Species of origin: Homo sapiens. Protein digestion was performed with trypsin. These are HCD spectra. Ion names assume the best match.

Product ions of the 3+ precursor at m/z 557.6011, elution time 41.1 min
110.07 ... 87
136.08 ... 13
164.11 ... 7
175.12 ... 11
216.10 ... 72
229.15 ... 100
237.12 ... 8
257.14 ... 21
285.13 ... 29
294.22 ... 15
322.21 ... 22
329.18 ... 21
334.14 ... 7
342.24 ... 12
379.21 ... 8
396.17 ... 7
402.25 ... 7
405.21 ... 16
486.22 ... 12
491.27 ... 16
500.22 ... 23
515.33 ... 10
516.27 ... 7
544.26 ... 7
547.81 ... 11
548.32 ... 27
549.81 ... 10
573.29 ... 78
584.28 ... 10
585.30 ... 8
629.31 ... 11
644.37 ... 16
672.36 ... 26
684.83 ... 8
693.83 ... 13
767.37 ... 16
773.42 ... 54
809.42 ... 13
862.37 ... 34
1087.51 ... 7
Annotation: 175.12 y1 +R; 379.21 y3 +FG; 516.27 y4 +H; 573.29 y5 +G; 672.36 y6 +V; 809.42 y7 +H; 405.21 y7(2+); 1087.51 y9 +YD; 544.26 y9(2+); 629.31 y11(2+) +GI; 693.83 y12(2+) +E; 767.37 y13(2+) +F; 285.13 b2 +HF; 584.28 b5 +EGI; 862.37 b7 +YD; 500.22 b8(2+) +H; 684.83 y12-H2O(2+); 396.17 b3-H2O; 257.14 a2; 334.14 internal-FEG; 110.07 Imm-H; 136.08 Imm-Y
Likeliest peptide: HFEGIYDHVGHFGR
Conf.: 99%
Lower-ranked matches: none
Modified residues: none | Molecular formula: C77H103N23O20 | Calculated mass: 1669.7750 Da | Intensity explained: 51% | Source protein: Solute carrier family 22 member 16 (SLC22A16, Q86VW1) | Position in protein: 5-18 | Protein's organism: Homo sapiens